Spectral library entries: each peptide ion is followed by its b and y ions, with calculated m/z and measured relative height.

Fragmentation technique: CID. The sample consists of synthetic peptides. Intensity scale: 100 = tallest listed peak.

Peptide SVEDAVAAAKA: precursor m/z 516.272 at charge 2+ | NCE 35
187.108 : 22 (b2), 218.150 : 17 (y2), 289.187 : 12 (y3), 316.150 : 6 (b3)
360.224 : 16 (y4), 423.222 : 11 (y9^2+), 431.261 : 30 (y5), 471.748 : 37 (b10^2+)
472.756 : 30 (y10^2+), 502.214 : 14 (b5), 530.330 : 13 (y6), 601.283 : 100 (b6)
672.320 : 17 (b7), 716.394 : 22 (y8), 743.357 : 13 (b8), 814.394 : 60 (b9)
845.436 : 84 (y9), 942.489 : 5 (b10)

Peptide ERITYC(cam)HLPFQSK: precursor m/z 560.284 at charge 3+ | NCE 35
234.145 : 3 (y2), 250.645 : 2 (b4^2+), 286.151 : 3 (b2), 303.666 : 2 (y5^2+)
332.177 : 2 (b5^2+), 360.208 : 3 (y6^2+), 362.203 : 3 (y3), 399.235 : 2 (b3)
412.192 : 3 (b6^2+), 428.737 : 9 (y7^2+), 480.721 : 80 (b7^2+), 509.272 : 8 (y4)
537.263 : 95 (b8^2+), 585.790 : 5 (b9^2+), 590.284 : 4 (y9^2+), 606.325 : 100 (y5)
640.808 : 2 (y10^2+), 659.324 : 13 (b10^2+), 663.346 : 8 (b5), 697.350 : 12 (y11^2+)
719.409 : 23 (y6), 723.353 : 11 (b11^2+), 766.869 : 11 (b12^2+), 775.401 : 23 (y12^2+)
823.377 : 16 (b6), 856.468 : 4 (y7), 960.436 : 10 (b7), 1073.520 : 3 (b8)

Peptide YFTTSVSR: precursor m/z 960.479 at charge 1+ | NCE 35
311.139 : 50 (b2), 361.219 : 37 (y3), 412.187 : 57 (b3), 448.251 : 67 (y4)
513.234 : 7 (b4), 549.299 : 100 (y5), 600.266 : 37 (b5), 650.347 : 100 (y6)
699.335 : 43 (b6), 786.367 : 37 (b7), 797.415 : 53 (y7)

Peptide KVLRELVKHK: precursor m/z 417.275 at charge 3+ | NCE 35
147.113 : 5 (y1), 284.172 : 5 (y2), 483.827 : 18 (b8^2+), 511.827 : 32 (y8^2+)
552.356 : 86 (b9^2+), 561.361 : 100 (y9^2+), 838.551 : 9 (b7)

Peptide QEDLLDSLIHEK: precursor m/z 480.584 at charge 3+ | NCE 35
147.113 : 3 (y1), 207.111 : 1 (y3^2+), 258.108 : 10 (b2), 263.653 : 4 (y4^2+)
276.155 : 14 (y2), 320.195 : 7 (y5^2+), 363.711 : 84 (y6^2+), 413.214 : 27 (y3)
421.224 : 100 (y7^2+), 486.219 : 3 (b4), 526.298 : 62 (y4), 534.308 : 25 (y9^2+)
582.798 : 19 (b10^2+), 591.822 : 44 (y10^2+), 599.304 : 8 (b5), 639.382 : 16 (y5)
647.320 : 14 (b11^2+), 656.343 : 7 (y11^2+), 714.330 : 5 (b6), 726.414 : 30 (y6)
801.362 : 3 (b7), 841.441 : 21 (y7)

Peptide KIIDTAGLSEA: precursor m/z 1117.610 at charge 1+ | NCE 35
355.270 : 4 (b3), 470.297 : 14 (b4), 476.235 : 1 (y5), 571.345 : 18 (b5)
642.382 : 24 (b6), 648.320 : 12 (y7), 699.404 : 16 (b7), 763.347 : 2 (y8)
812.488 : 100 (b8), 899.520 : 45 (b9), 1028.562 : 96 (b10)

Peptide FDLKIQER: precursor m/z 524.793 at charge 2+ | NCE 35
175.119 : 7 (y1), 263.103 : 7 (b2), 304.162 : 3 (y2), 337.203 : 10 (y5^2+)
376.187 : 4 (b3), 393.745 : 100 (y6^2+), 432.220 : 23 (y3), 451.259 : 13 (y7^2+)
504.282 : 6 (b4), 545.304 : 58 (y4), 617.366 : 7 (b5), 673.399 : 20 (y5)
745.424 : 2 (b6), 786.483 : 9 (y6), 874.467 : 3 (b7)

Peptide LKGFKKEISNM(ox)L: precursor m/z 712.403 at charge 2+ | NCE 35
242.186 : 19 (b2), 279.137 : 19 (y2), 393.180 : 12 (y3), 446.276 : 12 (b4)
480.212 : 19 (y4), 516.316 : 12 (b9^2+), 573.338 : 25 (b10^2+), 574.371 : 44 (b5)
591.813 : 69 (y10^2+), 593.296 : 19 (y5), 646.855 : 94 (b11^2+), 655.860 : 100 (y11^2+)
831.509 : 12 (b7), 850.434 : 31 (y7), 944.593 : 62 (b8), 978.529 : 19 (y8)
1031.625 : 19 (b9), 1125.597 : 12 (y9), 1145.668 : 25 (b10), 1182.619 : 69 (y10)

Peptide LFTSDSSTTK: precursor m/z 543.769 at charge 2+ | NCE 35
261.160 : 26 (b2), 362.207 : 8 (b3), 523.272 : 5 (y5), 638.299 : 5 (y6)
725.331 : 16 (y7), 826.379 : 100 (y8)

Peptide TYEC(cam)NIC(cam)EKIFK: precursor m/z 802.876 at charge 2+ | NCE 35
265.118 : 13 (b2), 294.181 : 36 (y2), 394.161 : 21 (b3), 407.265 : 25 (y3)
412.720 : 6 (y6^2+), 469.262 : 4 (y7^2+), 526.284 : 6 (y8^2+), 535.360 : 47 (y4)
554.192 : 4 (b4), 599.747 : 6 (b9^2+), 606.299 : 47 (y9^2+), 656.289 : 30 (b10^2+)
664.403 : 55 (y5), 668.234 : 13 (b5), 670.820 : 79 (y10^2+), 729.823 : 26 (b11^2+)
752.352 : 42 (y11^2+), 781.319 : 58 (b6), 824.433 : 100 (y6), 937.518 : 42 (y7)
941.349 : 11 (b7), 1051.560 : 60 (y8), 1070.392 : 23 (b8), 1198.487 : 17 (b9)
1211.591 : 57 (y9), 1311.571 : 66 (b10), 1340.634 : 45 (y10), 1458.639 : 34 (b11)

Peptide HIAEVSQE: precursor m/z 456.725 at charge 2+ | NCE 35
148.060 : 27 (y1), 251.150 : 6 (b2), 276.119 : 27 (y2), 319.169 : 9 (b6^2+)
322.187 : 3 (b3), 363.151 : 36 (y3), 383.198 : 15 (b7^2+), 451.230 : 6 (b4)
462.219 : 4 (y4), 550.298 : 93 (b5), 591.262 : 2 (y5), 637.330 : 49 (b6)
765.389 : 100 (b7)

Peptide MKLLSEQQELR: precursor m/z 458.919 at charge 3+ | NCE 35
175.119 : 7 (y1), 260.143 : 15 (b2), 273.156 : 6 (y4^2+), 288.203 : 16 (y2)
337.185 : 21 (y5^2+), 351.696 : 9 (b6^2+), 373.227 : 8 (b3), 401.706 : 21 (y6^2+)
415.726 : 31 (b7^2+), 417.246 : 38 (y3), 445.222 : 100 (y7^2+), 479.755 : 18 (b8^2+)
486.311 : 54 (b4), 501.764 : 8 (y8^2+), 544.276 : 8 (b9^2+), 545.304 : 53 (y4)
558.306 : 57 (y9^2+), 573.343 : 9 (b5), 600.818 : 2 (b10^2+), 622.354 : 32 (y10^2+)
673.363 : 13 (y5), 702.385 : 13 (b6), 830.444 : 6 (b7), 889.437 : 3 (y7)

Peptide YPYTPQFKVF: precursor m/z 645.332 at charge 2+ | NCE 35
261.123 : 13 (b2), 265.155 : 14 (y2), 383.218 : 11 (y6^2+), 393.250 : 5 (y3)
424.187 : 12 (b3), 513.258 : 4 (b8^2+), 515.274 : 3 (y8^2+), 525.234 : 22 (b4)
540.318 : 12 (y4), 562.792 : 100 (b9^2+), 563.800 : 37 (y9^2+), 622.287 : 5 (b5)
668.377 : 1 (y5), 750.346 : 9 (b6), 765.429 : 54 (y6), 866.477 : 20 (y7)
897.414 : 18 (b7), 1025.509 : 30 (b8), 1029.540 : 17 (y8), 1124.578 : 5 (b9)
1126.593 : 3 (y9)